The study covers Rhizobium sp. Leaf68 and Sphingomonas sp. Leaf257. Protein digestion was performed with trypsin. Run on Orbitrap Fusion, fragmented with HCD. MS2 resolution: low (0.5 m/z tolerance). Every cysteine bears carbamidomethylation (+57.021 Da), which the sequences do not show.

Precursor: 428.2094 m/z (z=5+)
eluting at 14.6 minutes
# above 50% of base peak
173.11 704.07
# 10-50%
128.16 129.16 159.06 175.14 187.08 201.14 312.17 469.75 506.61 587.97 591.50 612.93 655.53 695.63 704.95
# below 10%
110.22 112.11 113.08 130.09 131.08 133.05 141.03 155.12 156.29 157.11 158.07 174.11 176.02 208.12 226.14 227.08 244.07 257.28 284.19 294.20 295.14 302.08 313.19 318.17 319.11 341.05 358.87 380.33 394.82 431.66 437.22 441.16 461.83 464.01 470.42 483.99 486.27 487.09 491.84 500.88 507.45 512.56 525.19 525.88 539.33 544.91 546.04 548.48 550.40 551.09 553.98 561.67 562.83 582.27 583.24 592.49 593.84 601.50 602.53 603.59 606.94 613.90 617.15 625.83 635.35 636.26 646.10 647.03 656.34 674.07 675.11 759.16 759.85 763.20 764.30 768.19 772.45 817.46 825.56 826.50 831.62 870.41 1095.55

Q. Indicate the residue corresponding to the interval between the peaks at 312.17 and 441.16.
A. The interval measures 128.99 and matches glutamate (E), residue mass 129.04.

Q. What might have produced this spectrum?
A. TVTGEDQPKGGRFEGHEHR
Reliability: 99%

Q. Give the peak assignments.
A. 110.22 (imm. H), 173.11 (a_2), 175.14 (y_1), 201.14 (b_2), 302.08 (b_3), 312.17 (y_2), 441.16 (y_3), 469.75 (y_12+++ or b_9-H2O++), 591.50 (y_10++), 612.93 (y_16+++), 635.35 (y_5), 636.26 (y_5 isotope), 655.53 (y_11++), 704.07 (y_12++)